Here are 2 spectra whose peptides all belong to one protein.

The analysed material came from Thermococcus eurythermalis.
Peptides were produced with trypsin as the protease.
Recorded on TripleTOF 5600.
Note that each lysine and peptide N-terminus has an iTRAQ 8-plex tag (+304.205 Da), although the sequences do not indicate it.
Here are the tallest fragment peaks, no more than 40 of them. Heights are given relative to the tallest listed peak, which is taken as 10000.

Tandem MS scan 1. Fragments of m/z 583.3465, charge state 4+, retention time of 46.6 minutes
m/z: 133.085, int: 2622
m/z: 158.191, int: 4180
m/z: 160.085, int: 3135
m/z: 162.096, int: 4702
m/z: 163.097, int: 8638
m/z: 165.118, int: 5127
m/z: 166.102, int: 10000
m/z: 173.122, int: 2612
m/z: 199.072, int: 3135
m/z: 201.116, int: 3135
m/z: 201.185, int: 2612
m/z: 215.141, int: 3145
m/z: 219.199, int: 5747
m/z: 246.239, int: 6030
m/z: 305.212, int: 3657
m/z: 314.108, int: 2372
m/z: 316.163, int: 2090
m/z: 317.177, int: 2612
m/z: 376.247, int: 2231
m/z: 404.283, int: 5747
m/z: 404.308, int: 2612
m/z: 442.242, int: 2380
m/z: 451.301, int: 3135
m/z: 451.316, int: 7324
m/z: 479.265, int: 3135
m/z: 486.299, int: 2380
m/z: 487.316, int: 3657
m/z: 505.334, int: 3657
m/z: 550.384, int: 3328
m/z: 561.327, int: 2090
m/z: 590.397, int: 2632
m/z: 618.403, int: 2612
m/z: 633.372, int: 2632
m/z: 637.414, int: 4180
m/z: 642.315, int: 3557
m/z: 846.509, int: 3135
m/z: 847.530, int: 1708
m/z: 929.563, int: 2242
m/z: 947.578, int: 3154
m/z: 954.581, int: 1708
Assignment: VTLLDTFIGIGGTTSVK
Certainty: confident, 99%
Lower-ranked matches: none
Assigned peaks:
cleaved tag: 305.21
b1: 404.28
y1: 451.32
b2-H2O: 487.32
b2: 505.33
y2: 550.38
b3: 618.40
y3: 637.41
b5: 846.51
b6-H2O: 929.56
b6: 947.58

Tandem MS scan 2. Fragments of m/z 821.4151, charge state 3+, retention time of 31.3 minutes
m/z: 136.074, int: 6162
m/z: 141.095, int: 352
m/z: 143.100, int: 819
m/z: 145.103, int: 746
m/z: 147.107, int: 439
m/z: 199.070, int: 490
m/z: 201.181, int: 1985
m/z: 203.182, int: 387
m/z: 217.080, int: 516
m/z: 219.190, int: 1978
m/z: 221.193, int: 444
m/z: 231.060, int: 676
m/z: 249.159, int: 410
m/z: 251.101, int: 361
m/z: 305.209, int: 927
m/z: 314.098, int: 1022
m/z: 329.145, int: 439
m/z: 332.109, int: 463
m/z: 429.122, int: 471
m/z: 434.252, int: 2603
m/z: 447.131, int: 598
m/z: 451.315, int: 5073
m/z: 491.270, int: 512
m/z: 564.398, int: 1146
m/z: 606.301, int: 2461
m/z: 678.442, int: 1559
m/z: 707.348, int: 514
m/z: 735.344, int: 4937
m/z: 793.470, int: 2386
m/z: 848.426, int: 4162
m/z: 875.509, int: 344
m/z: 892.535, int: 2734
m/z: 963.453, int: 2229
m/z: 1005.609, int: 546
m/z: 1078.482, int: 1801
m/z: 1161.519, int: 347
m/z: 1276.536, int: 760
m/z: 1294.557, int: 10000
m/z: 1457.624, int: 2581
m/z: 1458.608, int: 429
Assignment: EGDEIDDTDYIVDNIK
Certainty: confident, 99%
Lower-ranked matches: none
Assigned peaks:
imm. Y: 136.07
internal DT-H2O: 199.07
internal DT: 217.08
internal DD: 231.06
cleaved tag: 305.21
internal DDT-H2O: 314.10
internal VDN: 329.15
internal DDT: 332.11
b1: 434.25
internal DDTD: 447.13
y1: 451.32
b2: 491.27
y2: 564.40
b3: 606.30
y3: 678.44
a4: 707.35
b4: 735.34
y4: 793.47
b5: 848.43
y5-NH3: 875.51
y5: 892.54
b6: 963.45
y6: 1005.61
b7: 1078.48
b8-H2O: 1161.52
b9-H2O: 1276.54
b9: 1294.56
b10: 1457.62

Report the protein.
S-layer protein (TEU_07190, A0A097QUH3).

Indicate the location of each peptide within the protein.
VTLLDTFIGIGGTTSVK (366-382), EGDEIDDTDYIVDNIK (478-493).

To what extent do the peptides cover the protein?
Sequence coverage: 33/611 residues, 5%.